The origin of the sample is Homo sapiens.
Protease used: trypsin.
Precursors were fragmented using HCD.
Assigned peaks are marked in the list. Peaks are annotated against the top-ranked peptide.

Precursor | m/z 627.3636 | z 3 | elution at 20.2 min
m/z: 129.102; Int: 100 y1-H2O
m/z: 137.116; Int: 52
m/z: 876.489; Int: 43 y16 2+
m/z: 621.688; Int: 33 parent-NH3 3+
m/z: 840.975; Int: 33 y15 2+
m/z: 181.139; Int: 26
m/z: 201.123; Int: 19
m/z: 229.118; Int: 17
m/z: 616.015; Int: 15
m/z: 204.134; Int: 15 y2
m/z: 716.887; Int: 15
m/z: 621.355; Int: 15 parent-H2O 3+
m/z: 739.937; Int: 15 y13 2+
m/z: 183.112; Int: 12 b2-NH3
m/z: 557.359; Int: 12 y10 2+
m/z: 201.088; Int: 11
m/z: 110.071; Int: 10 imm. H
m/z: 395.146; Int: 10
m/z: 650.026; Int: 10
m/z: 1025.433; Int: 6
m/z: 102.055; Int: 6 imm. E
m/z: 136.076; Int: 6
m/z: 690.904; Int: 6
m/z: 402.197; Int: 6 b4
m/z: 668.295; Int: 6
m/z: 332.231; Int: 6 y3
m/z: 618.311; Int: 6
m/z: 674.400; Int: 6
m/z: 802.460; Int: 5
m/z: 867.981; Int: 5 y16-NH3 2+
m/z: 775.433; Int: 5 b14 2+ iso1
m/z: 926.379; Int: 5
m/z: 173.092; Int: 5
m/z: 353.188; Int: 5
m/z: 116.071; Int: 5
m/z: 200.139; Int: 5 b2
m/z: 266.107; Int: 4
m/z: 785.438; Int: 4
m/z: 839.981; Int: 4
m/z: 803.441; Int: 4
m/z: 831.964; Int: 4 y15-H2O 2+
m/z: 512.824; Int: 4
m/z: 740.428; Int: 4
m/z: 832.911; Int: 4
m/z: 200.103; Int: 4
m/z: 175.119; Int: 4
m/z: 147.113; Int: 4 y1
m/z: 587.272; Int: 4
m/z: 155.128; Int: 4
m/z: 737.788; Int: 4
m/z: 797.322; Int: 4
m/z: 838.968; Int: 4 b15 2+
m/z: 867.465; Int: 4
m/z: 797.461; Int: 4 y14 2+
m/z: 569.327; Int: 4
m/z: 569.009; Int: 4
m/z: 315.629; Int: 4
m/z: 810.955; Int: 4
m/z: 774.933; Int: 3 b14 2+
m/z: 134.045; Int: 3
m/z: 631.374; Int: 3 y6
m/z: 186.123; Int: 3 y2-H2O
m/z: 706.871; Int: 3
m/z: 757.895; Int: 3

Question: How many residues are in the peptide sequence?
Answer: The peptide is 17 residues long.

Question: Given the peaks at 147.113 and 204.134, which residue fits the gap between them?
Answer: Taking the difference yields 57.021, in agreement with glycine (G), residue mass 57.021.

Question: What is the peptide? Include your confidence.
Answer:
* KASDVHEVRKVLGEKGK (99%)

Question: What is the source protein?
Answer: Pyruvate kinase PKM (PKM, P14618), residues 247 to 263.

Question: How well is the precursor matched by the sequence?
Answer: The m/z should be 627.3619 in theory, so the error is +2.7 ppm.